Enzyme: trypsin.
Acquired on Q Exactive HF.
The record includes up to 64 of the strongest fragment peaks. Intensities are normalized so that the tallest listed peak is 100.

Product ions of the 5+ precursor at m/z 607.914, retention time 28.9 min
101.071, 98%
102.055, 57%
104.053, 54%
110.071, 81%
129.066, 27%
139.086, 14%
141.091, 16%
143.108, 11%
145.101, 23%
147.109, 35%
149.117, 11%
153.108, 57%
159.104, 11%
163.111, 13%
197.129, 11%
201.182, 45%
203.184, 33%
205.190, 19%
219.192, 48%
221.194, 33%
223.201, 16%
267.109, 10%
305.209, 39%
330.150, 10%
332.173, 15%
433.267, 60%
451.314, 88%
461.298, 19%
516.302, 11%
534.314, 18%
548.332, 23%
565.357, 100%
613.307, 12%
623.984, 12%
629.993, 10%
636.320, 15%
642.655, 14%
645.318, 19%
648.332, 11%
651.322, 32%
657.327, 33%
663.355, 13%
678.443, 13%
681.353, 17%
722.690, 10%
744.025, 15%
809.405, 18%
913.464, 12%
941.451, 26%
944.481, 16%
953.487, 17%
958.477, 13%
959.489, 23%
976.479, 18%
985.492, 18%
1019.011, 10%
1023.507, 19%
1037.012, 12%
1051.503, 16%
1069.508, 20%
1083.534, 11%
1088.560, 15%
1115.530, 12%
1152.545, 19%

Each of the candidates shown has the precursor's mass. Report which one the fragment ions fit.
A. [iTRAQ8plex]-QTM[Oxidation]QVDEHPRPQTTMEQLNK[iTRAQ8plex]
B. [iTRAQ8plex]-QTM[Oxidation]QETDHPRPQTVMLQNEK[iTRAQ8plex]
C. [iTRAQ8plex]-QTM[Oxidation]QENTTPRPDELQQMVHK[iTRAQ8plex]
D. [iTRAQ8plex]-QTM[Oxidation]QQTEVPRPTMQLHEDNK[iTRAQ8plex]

Chosen: A ([iTRAQ8plex]-QTM[Oxidation]QVDEHPRPQTTMEQLNK[iTRAQ8plex]). Looking at matched b and y ions, we get 14 for A, 7 for B, 5 for C and 6 for D.

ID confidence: firm, 99%
Labelled peaks: y1 at 451.314; y2 at 565.357; y3 at 678.443; b1 at 433.267; b2 at 534.314; b3 at 681.353; b4 at 809.405; b6 at 1023.507; b7 at 1152.545; b8^2+ at 645.318; b14^2+ at 985.492; b14^3+ at 657.327; b16^2+ at 1115.530; b16^3+ at 744.025; y2-NH3 at 548.332; b2-H2O at 516.302; b3-H2O at 663.355; b14-H2O^2+ at 976.479; Q immonium at 101.071; E immonium at 102.055; M immonium at 104.053; H immonium at 110.071